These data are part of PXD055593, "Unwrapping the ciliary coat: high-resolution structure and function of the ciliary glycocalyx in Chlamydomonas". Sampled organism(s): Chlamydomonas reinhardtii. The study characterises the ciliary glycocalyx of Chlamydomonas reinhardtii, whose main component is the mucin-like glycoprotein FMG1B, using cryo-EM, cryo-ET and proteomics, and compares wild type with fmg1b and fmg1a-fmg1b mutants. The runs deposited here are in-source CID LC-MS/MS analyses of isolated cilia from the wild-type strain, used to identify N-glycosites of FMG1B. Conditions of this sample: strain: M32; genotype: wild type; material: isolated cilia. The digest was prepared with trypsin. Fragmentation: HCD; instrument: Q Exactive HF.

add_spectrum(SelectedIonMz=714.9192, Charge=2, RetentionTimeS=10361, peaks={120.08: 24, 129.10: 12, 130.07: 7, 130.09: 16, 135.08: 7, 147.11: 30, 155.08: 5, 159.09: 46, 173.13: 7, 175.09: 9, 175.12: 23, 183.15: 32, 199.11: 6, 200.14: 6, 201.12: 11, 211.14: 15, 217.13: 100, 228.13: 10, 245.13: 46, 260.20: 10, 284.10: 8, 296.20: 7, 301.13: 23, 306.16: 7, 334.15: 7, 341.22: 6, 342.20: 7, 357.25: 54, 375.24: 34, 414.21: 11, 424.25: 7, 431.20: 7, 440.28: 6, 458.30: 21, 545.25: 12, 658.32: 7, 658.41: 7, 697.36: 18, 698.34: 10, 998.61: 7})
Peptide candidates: {"PFWNLLTVTPIK": "99%"}
Modifications: none
Error: +4.3 ppm
Peptide ends: one end was not made by the enzyme
Stretches of unproven order: P1-F2, T7-V8
Peak assignments: y1 at 147.11, y2 at 260.20, y3 at 357.25, y4 at 458.30, y6 at 658.41, b2 at 245.13, b3 at 431.20, b4 at 545.25, y1-H2O at 129.10, y1-NH3 at 130.09, y4-H2O at 440.28, a2 at 217.13, TV-CO internal at 173.13, PI-CO internal at 183.15, TP internal at 199.11, NL-CO internal at 200.14, TV internal at 201.12, PI internal at 211.14, NL internal at 228.13, WN internal at 301.13, FW-CO internal at 306.16, FW internal at 334.15, NLL internal at 341.22, WNL internal at 414.21, imm F at 120.08, imm W at 159.09